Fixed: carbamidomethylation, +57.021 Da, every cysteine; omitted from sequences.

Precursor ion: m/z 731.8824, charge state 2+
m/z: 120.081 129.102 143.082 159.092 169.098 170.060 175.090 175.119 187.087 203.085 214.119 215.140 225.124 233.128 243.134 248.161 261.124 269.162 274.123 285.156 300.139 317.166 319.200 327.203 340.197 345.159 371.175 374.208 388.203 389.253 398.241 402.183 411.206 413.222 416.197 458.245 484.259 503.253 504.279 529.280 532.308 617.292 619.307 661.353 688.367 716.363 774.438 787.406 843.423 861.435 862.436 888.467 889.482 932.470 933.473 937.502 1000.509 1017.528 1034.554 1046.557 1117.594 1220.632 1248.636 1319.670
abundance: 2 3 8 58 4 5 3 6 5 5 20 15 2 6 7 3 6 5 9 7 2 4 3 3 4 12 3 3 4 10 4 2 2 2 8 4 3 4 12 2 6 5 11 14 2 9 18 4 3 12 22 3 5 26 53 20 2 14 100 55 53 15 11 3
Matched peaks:
248.16	y2
319.20	y3
532.31	y5
661.35	y6
774.44	y7
937.50	y8
1034.55	y9
1220.63	y10
243.13	b2
129.10	y1-H2O
1017.53	y9-NH3
225.12	b2-H2O
411.21	b3-H2O
215.14	a2
285.16	int. NVA
374.21	int. PYI
503.25	int. PYIE
617.29	int. PYIEN
716.36	int. PYIENV
159.09	imm. W
Top hit: EIWPYIENVATK, very strong, 99%
Chemical formula: C69H103N15O20
Precursor error: -0.1 ppm
Matched intensity: 42%
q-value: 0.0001
Source protein: procollagen-lysine 5-dioxygenase (LOC113495745, A0A7E5VQ53)
Position in protein: 253-264
Organism: Trichoplusia ni
Order taken from the database: E1-I2, N8-V9, T11-K12

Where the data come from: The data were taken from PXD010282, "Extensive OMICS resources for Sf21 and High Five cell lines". The study's record names Spodoptera frugiperda and Trichoplusia ni. Protease for the digest: trypsin. Note that fragments of known charge are reported as if singly charged.